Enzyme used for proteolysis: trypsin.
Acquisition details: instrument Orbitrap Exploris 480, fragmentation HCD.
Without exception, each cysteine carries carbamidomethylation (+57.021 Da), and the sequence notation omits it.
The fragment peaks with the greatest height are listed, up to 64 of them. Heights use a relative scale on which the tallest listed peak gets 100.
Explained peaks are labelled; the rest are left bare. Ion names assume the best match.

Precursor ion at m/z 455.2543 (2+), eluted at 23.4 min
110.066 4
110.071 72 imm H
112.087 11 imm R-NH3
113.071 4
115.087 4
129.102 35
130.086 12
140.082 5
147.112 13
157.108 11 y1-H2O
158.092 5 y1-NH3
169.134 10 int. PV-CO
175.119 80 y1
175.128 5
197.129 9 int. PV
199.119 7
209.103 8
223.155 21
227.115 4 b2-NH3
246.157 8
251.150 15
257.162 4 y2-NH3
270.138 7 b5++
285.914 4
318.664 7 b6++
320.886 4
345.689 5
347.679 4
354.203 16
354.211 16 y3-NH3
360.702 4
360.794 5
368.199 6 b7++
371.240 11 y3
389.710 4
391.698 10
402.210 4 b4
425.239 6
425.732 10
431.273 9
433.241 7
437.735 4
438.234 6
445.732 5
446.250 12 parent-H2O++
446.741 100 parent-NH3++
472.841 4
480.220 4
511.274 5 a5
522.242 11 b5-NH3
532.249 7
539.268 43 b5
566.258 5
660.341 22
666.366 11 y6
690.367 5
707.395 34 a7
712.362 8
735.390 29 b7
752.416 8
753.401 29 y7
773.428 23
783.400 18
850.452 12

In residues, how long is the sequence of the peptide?
Peptide length = 8 residues.

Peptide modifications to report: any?
No reportable modification.

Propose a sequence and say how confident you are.
* RSTGHPVR (prob. 0.99)

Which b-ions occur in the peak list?
b4, b5, b6 and b7.

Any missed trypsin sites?
Yes; the enzyme missed 1, after R1.

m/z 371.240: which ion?
m/z 371.240 is assigned as y3, that is, the last 3 residues (PVR), charge 1+.

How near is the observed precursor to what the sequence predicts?
Compared with the calculated m/z (455.2543), the error amounts to 0.0 ppm.